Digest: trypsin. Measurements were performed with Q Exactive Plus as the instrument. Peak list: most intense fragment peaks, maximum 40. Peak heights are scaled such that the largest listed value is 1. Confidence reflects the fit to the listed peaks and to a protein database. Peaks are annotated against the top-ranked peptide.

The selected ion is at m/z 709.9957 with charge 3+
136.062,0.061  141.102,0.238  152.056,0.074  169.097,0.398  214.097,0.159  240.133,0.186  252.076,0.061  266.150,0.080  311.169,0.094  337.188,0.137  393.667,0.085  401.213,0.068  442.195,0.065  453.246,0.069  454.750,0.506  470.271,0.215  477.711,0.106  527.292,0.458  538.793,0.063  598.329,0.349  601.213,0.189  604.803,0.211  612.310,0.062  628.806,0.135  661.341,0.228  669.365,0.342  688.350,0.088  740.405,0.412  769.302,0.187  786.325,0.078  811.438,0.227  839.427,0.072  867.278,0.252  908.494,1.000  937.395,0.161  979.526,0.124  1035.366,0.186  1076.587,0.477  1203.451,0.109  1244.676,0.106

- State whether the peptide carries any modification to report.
  Yes, it has phosphorylation on S3 and phosphorylation on S5.

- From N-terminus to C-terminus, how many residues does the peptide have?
  It has 21 residues.

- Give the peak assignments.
  y4 470.27, y5 +G 527.29, y6 +A 598.33, y7 +A 669.37, y8 +A 740.41, y9 +A 811.44, y10 +P 908.49, y10²⁺ 454.75, y11 +A 979.53, y12 +P 1076.59, y12²⁺ 538.79, y14 +PA 1244.68, y4-NH3 453.25, b7-H3PO4 786.33, b7-NH3 867.28, b7-H3PO4²⁺ 393.67, b8-H3PO4²⁺ 442.20, b9-NH3 1035.37, b9-H3PO4²⁺ 477.71, b11-NH3 1203.45, internal PA-CO 141.10, internal PA 169.10, internal APA 240.13, internal PAP 266.15, internal APAA 311.17, internal PAPA 337.19

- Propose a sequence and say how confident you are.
  QRS(+79.97)PS(+79.97)PAPAPAPAAAAGPPTR
Confidence: 99%

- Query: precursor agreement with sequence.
  The mass error is -0.5 ppm, as the calculated m/z is 709.9961.